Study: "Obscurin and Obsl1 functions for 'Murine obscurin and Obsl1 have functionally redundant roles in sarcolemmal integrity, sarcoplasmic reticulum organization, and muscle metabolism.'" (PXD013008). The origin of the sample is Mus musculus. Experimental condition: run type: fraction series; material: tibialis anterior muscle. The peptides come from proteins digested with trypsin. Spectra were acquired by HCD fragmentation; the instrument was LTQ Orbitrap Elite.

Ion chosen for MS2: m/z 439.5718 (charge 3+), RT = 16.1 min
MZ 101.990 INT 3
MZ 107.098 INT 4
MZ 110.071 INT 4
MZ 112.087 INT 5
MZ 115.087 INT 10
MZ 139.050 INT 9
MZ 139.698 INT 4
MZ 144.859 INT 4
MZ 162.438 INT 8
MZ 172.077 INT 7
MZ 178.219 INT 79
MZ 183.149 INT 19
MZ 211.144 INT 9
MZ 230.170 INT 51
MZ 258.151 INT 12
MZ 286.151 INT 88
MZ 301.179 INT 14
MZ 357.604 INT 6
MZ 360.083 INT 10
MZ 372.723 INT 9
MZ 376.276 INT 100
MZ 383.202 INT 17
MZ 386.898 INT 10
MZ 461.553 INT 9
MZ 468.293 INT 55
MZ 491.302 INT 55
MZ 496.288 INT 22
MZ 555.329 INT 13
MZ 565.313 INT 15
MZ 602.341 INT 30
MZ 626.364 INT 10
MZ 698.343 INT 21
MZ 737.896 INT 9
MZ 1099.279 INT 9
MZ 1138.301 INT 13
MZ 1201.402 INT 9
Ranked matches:
#1 [Acetyl]-SRPLSDQDK[TMT6plex] - 0.99
Molecular formula: C52[13C]4H94N15[15N]O20
Theoretical neutral mass: 1315.6935 Da
Precursor mass error: +0.1 ppm
Backbone bonds with an ion: 6 of 8
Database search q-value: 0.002
From protein: Glycogen phosphorylase, muscle form (Pygm, Q9WUB3)
Position in protein: 2-10
Organism: Mus musculus
Measured neutral mass: 1315.694 Da
Identified fragments: y1 (376.276) | y2 (491.302) | b2 (286.151) | b3 (383.202) | b4 (496.288) | b6 (698.343) | y3-H2O²⁺ (301.179) | b5-H2O (565.313) | a4 (468.293) | int PL-CO (183.149) | int PL (211.144) | Imm-R-NH3 (112.087) | intact tag (230.170)